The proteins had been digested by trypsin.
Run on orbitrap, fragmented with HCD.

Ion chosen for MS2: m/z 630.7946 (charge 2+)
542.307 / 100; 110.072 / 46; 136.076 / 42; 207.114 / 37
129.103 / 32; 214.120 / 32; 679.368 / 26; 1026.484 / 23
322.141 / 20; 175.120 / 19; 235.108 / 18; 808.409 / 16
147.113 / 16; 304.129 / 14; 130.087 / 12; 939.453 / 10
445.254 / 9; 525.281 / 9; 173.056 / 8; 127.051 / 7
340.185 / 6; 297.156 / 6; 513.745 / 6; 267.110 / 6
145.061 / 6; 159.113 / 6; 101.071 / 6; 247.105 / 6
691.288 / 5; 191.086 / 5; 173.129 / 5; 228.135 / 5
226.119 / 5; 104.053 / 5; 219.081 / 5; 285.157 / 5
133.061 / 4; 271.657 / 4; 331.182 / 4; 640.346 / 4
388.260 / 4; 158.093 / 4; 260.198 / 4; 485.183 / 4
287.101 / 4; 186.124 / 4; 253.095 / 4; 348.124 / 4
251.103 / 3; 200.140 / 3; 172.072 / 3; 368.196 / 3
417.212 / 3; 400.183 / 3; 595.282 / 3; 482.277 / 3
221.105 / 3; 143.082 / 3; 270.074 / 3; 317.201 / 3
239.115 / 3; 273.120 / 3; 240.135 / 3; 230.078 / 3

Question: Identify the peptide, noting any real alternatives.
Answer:
- AYSMEHPGAAAR 99%

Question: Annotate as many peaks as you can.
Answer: 104.053: imm. M, 110.072: imm. H, 136.076: imm. Y, 143.082: int(AA), 158.093: y1-NH3, 175.120: y1, 191.086: int(SM-CO), 207.114: a2, 214.120: int(AAA), 219.081: int(SM), 226.119: int(PGA), 235.108: b2, 239.115: int(EH-CO), 251.103: int(YS), 267.110: int(EH), 271.657: y6^2, 297.156: int(PGAA), 304.129: b3-H2O, 322.141: b3, 340.185: y7^2, 348.124: int(SME), 368.196: int(PGAAA), 445.254: y5, 485.183: int(SMEH), 513.745: y10^2, 525.281: y6-NH3, 542.307: y6, 595.282: y11^2, 679.368: y7, 808.409: y8, 939.453: y9, 1026.484: y10

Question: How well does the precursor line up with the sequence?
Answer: The m/z calculates to 630.7931, so the error is +2.3 ppm.